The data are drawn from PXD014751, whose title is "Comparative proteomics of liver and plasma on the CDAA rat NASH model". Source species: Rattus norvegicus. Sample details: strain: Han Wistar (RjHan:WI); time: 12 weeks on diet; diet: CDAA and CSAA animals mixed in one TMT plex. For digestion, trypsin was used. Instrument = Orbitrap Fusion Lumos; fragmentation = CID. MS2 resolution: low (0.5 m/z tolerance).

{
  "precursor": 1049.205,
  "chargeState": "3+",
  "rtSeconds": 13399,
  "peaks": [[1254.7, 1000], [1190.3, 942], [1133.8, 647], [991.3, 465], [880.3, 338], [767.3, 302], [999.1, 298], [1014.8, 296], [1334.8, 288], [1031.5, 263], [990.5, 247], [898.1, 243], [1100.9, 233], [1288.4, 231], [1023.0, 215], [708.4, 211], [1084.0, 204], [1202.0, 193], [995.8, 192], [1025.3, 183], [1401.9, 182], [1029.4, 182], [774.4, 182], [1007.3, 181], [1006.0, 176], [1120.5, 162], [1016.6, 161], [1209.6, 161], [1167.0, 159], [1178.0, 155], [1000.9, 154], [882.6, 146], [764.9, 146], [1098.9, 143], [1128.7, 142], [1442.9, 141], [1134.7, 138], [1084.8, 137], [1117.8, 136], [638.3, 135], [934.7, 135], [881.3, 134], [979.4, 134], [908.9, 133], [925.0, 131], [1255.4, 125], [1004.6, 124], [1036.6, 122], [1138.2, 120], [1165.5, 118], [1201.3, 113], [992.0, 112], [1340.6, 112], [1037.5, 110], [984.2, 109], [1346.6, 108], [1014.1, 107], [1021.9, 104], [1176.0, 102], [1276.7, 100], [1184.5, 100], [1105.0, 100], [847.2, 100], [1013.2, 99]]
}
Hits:
1. [+229.1629]-HGILATQVVALTLM[+15.9949]TADGEVLEC[+57.0215]SESR 90%
Formula: C130[13C]4H226N35[15N]O46S2; Monoisotopic mass: 3144.5998 Da; Explained intensity: 41%; Bond coverage: 9 of 26; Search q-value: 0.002; Protein's organism: Rattus norvegicus; Neutral mass: 3144.593 Da; Stretches of unproven order: H1-Q7, V8-T15, A16-D17, G18-E19, S24-E25, S26-R27
What each peak is: y5 638.3, y6 767.3, y7 880.3, y7 iso1 881.3, b15^2 898.1, y8 979.4, b17^2 991.3, b19^2 1084.0, y20^2 1098.9, b20^2 1133.8, y10 1165.5, b21^2 1190.3, b22^2 1254.7, b23^2 1334.8, b25^2 1442.9